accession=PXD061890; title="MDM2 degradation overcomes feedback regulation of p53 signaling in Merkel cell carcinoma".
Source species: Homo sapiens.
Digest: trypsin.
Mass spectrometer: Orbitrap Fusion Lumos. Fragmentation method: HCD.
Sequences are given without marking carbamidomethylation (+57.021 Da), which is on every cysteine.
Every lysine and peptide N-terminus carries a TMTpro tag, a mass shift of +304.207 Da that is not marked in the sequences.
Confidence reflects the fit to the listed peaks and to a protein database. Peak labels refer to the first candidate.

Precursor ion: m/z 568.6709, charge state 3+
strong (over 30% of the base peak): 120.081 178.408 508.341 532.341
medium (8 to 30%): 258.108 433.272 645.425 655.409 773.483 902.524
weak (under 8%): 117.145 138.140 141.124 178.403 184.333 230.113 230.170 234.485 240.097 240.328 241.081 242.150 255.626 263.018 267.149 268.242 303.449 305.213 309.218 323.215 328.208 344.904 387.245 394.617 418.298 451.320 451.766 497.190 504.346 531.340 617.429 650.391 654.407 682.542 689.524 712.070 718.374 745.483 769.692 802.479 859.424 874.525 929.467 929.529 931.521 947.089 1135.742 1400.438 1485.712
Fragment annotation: imm(F) (120.081), int QE-CO (230.113), int QE-H2O (240.097), int IQ (242.150), int QE (258.108), intact tag (305.213), y3++ (328.208), b1+ (433.272), y1+ (451.320), a2+ (504.346), y2+ (508.341), b2+ (532.341), a3+ (617.429), b3+ (645.425), y3+ (655.409), a4+ (745.483), b4+ (773.483), y4+ (802.479), a5+ (874.525), b5+ (902.524), y5+ (931.521)
Assignment: QVIQEFFGK
P(correct): 99%
Elemental formula: C68[13C]14H128N14[15N]4O20 | Calculated mass: 1702.9903 Da | Error: +0.3 ppm | Backbone bonds with an ion: 8 of 8 | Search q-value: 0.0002 | Protein match: Heat shock 70 kDa protein 13 (HSPA13, P48723) | Location: 416-424 | Observed mass: 1702.991 Da | Stretches of unproven order: none